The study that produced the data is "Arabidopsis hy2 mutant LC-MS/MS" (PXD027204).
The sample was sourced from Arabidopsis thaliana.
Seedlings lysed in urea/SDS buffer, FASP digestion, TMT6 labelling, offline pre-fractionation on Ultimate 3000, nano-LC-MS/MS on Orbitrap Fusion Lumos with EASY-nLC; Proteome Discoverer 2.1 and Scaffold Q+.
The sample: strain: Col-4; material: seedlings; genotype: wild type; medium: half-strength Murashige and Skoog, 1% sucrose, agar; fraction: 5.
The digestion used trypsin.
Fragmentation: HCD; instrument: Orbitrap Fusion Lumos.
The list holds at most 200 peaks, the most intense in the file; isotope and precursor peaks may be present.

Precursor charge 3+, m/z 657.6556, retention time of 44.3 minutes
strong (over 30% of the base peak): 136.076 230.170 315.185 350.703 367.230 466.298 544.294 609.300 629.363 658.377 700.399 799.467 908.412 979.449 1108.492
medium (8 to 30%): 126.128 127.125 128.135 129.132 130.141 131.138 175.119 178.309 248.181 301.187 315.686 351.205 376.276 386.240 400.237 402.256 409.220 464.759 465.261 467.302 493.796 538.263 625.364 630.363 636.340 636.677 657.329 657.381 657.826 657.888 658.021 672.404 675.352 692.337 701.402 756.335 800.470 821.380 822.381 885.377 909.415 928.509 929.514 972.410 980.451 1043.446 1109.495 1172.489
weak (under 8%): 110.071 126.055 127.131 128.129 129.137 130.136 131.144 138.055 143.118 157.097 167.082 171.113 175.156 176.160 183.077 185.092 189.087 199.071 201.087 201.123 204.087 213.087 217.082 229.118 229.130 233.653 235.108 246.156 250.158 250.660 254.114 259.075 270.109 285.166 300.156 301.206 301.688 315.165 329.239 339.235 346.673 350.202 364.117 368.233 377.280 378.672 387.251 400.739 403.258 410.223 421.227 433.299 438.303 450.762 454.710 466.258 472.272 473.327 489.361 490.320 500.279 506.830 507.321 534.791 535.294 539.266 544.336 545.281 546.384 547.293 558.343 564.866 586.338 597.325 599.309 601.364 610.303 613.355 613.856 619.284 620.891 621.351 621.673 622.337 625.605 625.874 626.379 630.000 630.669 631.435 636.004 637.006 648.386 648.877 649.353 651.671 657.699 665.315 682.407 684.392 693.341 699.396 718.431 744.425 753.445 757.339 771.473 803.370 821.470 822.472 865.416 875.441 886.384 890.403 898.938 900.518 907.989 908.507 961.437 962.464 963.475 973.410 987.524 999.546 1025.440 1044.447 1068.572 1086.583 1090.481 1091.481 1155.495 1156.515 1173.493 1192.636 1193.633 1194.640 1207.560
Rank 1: [TMT6plex]-HVYAVEASEM[Oxidation]AEYAR, probability 99%
Modifications: a TMT 6/10/11-plex tag on the N-terminus and oxidation on M10; Chemical formula: C83[13C]4H132N21[15N]O28S; Precursor error: +2.2 ppm; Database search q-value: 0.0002; Neutral mass: 1969.945 Da; Residues the ladder does not order: none
Interpreted peaks:
110.071,Imm-H
126.128,tag reporter
127.125,tag reporter
127.131,tag reporter
128.129,tag reporter
128.135,tag reporter
129.132,tag reporter
129.137,tag reporter
130.136,tag reporter
130.141,tag reporter
131.138,tag reporter
131.144,tag reporter
136.076,Imm-Y
143.118,int(AV-CO)
171.113,int(AV)
175.119,y1
183.077,int(EA-H2O)
189.087,int(SE-CO)
199.071,int(SE-H2O)
201.087,int(EA)
201.123,int(VE-CO)
217.082,int(SE)
229.118,int(VE)
229.130,y2-NH3
230.170,intact tag
233.653,b2++
235.108,int(YA)
246.156,y2
300.156,int(AVE)
315.185,b3++
315.686,b3++ isotope
339.235,a1
346.673,y6-CH4SO++
350.703,b4++
351.205,b4++ isotope
364.117,int(SEM[Oxidation])
367.230,b1
368.233,b1 isotope
378.672,y6++
400.237,b5++
400.739,b5++ isotope
409.220,y3
410.223,y3 isotope
438.303,a2
464.759,b6++
465.261,b6++ isotope
466.298,b2
467.302,b2 isotope
500.279,b7++
534.791,b8-H2O++
535.294,b8-H2O++ isotope
538.263,y4
539.266,y4 isotope
599.309,b9-H2O++
601.364,a3
609.300,y5
610.303,y5 isotope
629.363,b3
630.363,b3 isotope
672.404,a4
692.337,y6-CH4SO
693.341,y6-CH4SO isotope
700.399,b4
701.402,b4 isotope
756.335,y6
757.339,y6 isotope
771.473,a5
799.467,b5
800.470,b5 isotope
821.380,y7-CH4SO
822.381,y7-CH4SO isotope
885.377,y7
886.384,y7 isotope
900.518,a6
908.412,y8-CH4SO
909.415,y8-CH4SO isotope
928.509,b6
929.514,b6 isotope
972.410,y8
973.410,y8 isotope
979.449,y9-CH4SO
980.451,y9-CH4SO isotope
999.546,b7
1025.440,y9-H2O
1043.446,y9
1044.447,y9 isotope
1068.572,b8-H2O
1086.583,b8
1108.492,y10-CH4SO
1109.495,y10-CH4SO isotope
1172.489,y10
1173.493,y10 isotope
1207.560,y11-CH4SO